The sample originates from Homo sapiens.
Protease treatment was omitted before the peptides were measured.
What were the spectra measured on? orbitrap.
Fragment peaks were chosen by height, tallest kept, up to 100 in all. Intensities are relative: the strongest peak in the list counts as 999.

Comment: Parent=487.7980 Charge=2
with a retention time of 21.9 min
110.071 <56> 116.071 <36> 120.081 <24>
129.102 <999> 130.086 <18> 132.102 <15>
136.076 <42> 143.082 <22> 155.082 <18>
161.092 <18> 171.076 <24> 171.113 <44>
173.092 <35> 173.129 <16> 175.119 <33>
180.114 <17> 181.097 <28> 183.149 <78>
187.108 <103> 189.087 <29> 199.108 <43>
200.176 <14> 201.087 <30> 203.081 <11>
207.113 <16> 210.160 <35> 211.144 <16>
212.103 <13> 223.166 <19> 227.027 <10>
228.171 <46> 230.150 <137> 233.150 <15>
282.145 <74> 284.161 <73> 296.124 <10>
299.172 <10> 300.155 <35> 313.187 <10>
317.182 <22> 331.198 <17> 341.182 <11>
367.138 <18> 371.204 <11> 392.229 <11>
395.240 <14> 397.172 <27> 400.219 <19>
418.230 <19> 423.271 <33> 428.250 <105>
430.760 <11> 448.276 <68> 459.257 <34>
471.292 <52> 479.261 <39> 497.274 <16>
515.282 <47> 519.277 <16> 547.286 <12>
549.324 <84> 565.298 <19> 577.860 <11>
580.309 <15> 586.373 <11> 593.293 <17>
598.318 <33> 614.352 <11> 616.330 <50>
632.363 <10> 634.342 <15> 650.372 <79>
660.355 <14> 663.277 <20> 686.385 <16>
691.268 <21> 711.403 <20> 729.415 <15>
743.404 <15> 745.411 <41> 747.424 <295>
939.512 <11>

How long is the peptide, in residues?
A total of 9 residues.

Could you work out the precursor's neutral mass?
973.581 Da, calculated as (m/z − 1.00728) × 2.

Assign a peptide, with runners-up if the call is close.
KVPTTKSTL
Confidence: 99%

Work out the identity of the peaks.
132.10 -> y1, 233.15 -> y2, 448.28 -> y4, 549.32 -> y5, 650.37 -> y6, 747.42 -> y7, 228.17 -> b2, 632.36 -> y6-H2O, 729.42 -> y7-H2O, 210.16 -> b2-H2O, 211.14 -> b2-NH3, 200.18 -> a2